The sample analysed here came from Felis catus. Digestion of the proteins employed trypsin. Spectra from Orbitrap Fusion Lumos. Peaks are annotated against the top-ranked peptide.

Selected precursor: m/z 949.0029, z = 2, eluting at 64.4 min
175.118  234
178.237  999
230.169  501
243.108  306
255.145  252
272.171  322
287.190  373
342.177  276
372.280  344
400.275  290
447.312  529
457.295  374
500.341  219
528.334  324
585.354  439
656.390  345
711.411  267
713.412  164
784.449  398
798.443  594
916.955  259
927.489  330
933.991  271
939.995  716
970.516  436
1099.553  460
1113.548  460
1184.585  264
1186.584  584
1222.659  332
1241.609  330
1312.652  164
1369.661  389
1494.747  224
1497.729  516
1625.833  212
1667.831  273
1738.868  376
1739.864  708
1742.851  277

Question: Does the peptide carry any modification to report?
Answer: Yes. Mods: a TMT 6/10/11-plex tag on the N-terminus.

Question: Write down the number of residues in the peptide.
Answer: The peptide is 19 residues long.

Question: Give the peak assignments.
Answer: 175.12 (y1) | 230.17 (whole tag) | 255.15 (y2-NH3) | 272.17 (y2) | 287.19 (b1) | 372.28 (a2) | 400.28 (b2) | 457.30 (b3) | 500.34 (a4) | 528.33 (b4) | 585.35 (b5) | 656.39 (b6) | 711.41 (y7) | 713.41 (b7) | 784.45 (b8) | 798.44 (y8) | 927.49 (y9) | 940.00 (precursor-H2O²⁺) | 970.52 (b10) | 1099.55 (b11) | 1113.55 (y11) | 1184.59 (y12) | 1186.58 (b12) | 1241.61 (y13) | 1312.65 (y14) | 1369.66 (y15) | 1494.75 (b16-H2O) | 1497.73 (y17) | 1625.83 (b17)

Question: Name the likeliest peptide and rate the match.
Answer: [TMT6plex]-GLGAGAGAGEESPAASLPR
Confidence in the match: firm, 99%

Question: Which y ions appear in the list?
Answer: y1, y2, y7, y8, y9, y11, y12, y13, y14, y15 and y17.

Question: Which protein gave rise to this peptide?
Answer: Cytochrome b5 heme-binding domain-containing protein (PGRMC2, A0ABI7XCH6), residues 111 to 129.

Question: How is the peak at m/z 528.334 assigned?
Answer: Assignment for m/z 528.334: b4, i.e. the first 4 residues (GLGA), charge 1+.